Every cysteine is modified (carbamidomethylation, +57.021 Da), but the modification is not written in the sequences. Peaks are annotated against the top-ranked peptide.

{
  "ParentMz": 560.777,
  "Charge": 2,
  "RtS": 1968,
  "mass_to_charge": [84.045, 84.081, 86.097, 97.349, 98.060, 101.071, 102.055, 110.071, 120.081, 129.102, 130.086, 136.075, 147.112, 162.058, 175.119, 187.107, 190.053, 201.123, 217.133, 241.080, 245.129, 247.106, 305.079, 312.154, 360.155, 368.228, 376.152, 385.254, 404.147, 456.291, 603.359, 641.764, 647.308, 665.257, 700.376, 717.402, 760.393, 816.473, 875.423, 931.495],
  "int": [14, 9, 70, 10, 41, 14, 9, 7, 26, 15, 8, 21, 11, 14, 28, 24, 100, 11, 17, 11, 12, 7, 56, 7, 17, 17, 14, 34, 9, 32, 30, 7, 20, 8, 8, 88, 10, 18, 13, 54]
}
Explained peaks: 190.053 -> b1 | 717.402 -> y6 | 86.097 -> immonium L/I | 305.079 -> b2 | 931.495 -> y8 | 385.254 -> y3 | 456.291 -> y4 | 603.359 -> y5 | 175.119 -> y1 | 120.081 -> immonium F | 816.473 -> y7 | 368.228 -> y3-NH3 | 162.058 -> a1 | 376.152 -> a3 | 241.080 -> b2-CH4SO | 404.147 -> b3 | 700.376 -> y6-NH3 | 665.257 -> b5
Match: [Acetyl]-M[Oxidation]DVNFAPLR, 99%
Monoisotopic mass: 1119.5383 Da
Explained intensity: 67%
Bonds covered: 7 of 8
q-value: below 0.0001
From protein: PRA1 family protein (ARL6IP5, A0A8C0S516)
Residues: 1-9
Organism: Canis lupus
Precursor neutral mass: 1119.539 Da

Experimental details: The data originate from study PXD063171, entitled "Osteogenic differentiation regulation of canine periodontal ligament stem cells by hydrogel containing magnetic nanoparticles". Organism: Canis lupus lupus. The sample: material: periodontal ligament stem cells. Peptides were produced with trypsin as the protease. The measurements were made on Q Exactive.